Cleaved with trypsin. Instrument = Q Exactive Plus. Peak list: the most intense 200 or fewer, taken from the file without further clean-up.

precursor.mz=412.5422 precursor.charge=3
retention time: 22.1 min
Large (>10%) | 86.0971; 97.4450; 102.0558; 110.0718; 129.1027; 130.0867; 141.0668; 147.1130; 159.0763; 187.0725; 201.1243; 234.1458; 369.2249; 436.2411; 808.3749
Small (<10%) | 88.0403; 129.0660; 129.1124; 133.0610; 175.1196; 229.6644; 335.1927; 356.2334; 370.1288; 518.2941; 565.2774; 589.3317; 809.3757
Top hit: ADLKNEETTSK - 99%
Theoretical neutral mass: 1234.6041 Da | Explained intensity: 68% | Cleavages seen: 7 of 10 | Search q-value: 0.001 | Measured neutral mass: 1234.605 Da
Peak annotations:
86.0971: L/I immonium
88.0403: D immonium
102.0558: E immonium
129.1027: y1-18
130.0867: y1-17
147.1130: y1
159.0763: a2
187.0725: b2
234.1458: y2
335.1927: y3
436.2411: y4
565.2774: y5
808.3749: y7
809.3757: y7 13C